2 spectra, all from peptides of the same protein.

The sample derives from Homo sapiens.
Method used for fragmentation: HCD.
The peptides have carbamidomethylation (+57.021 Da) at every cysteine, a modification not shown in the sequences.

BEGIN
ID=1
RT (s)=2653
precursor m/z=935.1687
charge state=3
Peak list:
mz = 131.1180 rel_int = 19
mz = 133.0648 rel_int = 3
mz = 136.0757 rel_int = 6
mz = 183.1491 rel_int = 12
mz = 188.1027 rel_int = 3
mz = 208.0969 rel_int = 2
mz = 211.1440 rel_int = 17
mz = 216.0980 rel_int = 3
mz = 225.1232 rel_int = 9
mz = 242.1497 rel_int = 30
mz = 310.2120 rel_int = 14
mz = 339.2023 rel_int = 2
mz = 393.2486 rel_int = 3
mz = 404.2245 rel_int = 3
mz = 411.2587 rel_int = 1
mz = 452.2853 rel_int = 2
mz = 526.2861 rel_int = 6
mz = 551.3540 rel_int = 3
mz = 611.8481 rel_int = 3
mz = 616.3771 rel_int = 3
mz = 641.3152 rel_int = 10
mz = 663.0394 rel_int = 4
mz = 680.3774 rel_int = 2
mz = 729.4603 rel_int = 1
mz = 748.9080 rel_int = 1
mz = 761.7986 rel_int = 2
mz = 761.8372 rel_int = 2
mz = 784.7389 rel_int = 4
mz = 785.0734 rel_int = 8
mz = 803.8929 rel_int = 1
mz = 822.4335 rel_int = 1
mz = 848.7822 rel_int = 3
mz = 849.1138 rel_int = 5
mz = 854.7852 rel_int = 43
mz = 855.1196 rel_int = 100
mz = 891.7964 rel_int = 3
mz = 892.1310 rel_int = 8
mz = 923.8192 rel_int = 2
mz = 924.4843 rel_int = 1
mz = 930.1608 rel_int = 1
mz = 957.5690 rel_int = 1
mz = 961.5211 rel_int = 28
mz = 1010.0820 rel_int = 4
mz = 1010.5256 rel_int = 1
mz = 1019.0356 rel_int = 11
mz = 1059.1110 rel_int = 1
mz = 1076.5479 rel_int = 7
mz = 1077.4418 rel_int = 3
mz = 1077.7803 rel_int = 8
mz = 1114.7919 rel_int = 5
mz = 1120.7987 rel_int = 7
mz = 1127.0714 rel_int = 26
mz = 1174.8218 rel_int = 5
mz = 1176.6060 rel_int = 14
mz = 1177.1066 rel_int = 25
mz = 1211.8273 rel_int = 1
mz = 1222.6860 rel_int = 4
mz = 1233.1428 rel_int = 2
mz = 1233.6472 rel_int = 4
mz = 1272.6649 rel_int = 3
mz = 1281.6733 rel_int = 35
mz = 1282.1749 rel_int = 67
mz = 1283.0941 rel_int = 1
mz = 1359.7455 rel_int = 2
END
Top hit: LQPLVTDDPTQVHHHQEVILVQTR (prob. 99%)
Explained peaks: 855.1196: y22^3+ isotope | 1282.1749: y22^2+ isotope | 854.7852: y22^3+ | 1281.6733: y22^2+ | 242.1497: b2 | 961.5211: y16^2+ | 1127.0714: y19^2+ | 1177.1066: y20^2+ isotope | 310.2120: internal PLV | 1176.6060: y20^2+ | 1019.0356: y17^2+ | 641.3152: internal PLVTDD | 225.1232: b2-NH3 | 1076.5479: y18^2+ | 526.2861: internal PLVTD | 1233.6472: y21^2+ isotope | 1222.6860: y10 | 551.3540: b5 | 404.2245: y3 | 1272.6649: y22-H2O^2+ | 611.8481: y10^2+ | 616.3771: y5 | 680.3774: y11^2+ | 452.2853: b4 | 1359.7455: y11 | 339.2023: b3 | 1233.1428: y21^2+ | 957.5690: y8 | 822.4335: y21^3+ | 748.9080: y12^2+ | 1010.5256: y17-NH3^2+ | 411.2587: internal PLVT | 729.4603: y6

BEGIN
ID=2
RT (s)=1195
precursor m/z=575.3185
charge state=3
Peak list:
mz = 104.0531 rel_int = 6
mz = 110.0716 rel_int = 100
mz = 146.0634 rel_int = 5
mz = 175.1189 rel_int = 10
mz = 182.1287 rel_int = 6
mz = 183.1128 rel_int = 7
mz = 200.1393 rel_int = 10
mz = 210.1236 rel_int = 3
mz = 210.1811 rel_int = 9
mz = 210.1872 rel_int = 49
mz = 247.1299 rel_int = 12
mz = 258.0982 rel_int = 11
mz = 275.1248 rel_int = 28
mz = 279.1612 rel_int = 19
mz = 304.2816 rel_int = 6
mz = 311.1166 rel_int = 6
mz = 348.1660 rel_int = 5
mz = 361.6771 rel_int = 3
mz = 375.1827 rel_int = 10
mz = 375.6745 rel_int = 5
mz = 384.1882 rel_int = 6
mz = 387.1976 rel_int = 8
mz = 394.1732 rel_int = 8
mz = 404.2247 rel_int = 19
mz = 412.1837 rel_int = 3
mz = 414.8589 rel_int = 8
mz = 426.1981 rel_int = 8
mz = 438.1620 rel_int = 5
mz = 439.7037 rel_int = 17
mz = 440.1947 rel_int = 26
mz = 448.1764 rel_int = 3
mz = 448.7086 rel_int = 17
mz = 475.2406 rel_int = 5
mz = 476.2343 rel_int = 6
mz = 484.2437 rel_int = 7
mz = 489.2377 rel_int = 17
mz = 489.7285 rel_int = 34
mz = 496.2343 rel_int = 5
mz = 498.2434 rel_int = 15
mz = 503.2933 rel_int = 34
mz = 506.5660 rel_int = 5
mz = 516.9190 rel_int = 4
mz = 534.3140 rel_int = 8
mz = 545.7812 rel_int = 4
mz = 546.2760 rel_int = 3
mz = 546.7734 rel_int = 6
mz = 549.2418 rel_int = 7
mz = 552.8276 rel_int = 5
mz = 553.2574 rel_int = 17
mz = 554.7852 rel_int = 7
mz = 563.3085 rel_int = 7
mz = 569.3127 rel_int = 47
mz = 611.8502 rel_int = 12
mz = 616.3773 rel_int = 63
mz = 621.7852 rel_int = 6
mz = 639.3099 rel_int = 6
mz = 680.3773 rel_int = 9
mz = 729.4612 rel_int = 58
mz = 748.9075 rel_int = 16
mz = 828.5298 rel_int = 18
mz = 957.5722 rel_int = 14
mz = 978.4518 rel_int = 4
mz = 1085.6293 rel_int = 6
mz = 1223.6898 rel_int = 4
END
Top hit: QVHHHQEVILVQTR (prob. 99%)
Explained peaks: 110.0716: imm. H | 616.3773: y5 | 729.4612: y6 | 569.3127: precursor-H2O^3+ | 503.2933: y4 | 489.7285: b8-NH3^2+ | 275.1248: internal HH | 440.1947: b7-NH3^2+ | 404.2247: y3 | 828.5298: y7 | 489.2377: b8-H2O^2+ | 448.7086: b7^2+ | 439.7037: b7-H2O^2+ | 748.9075: y12^2+ | 498.2434: b8^2+ | 957.5722: y8 | 247.1299: internal HH-CO | 611.8502: y10^2+ | 375.1827: b6-H2O^2+ | 175.1189: y1 | 200.1393: a2 | 680.3773: y11^2+ | 534.3140: y9-H2O^2+ | 387.1976: y3-NH3 | 554.7852: b9^2+ | 484.2437: b4-H2O | 639.3099: b5 | 1085.6293: y9 | 384.1882: b6^2+ | 348.1660: b3-NH3 | 375.6745: b6-NH3^2+ | 545.7812: b9-H2O^2+ | 978.4518: b8-NH3 | 412.1837: internal HHH | 210.1236: b2-H2O | 546.2760: b9-NH3^2+

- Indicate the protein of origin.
  Transcriptional repressor protein YY1 (YY1, P25490).

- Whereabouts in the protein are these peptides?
  LQPLVTDDPTQVHHHQEVILVQTR (86-109), QVHHHQEVILVQTR (96-109).

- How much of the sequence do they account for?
  Sequence coverage is 6% (24 of 414 residues).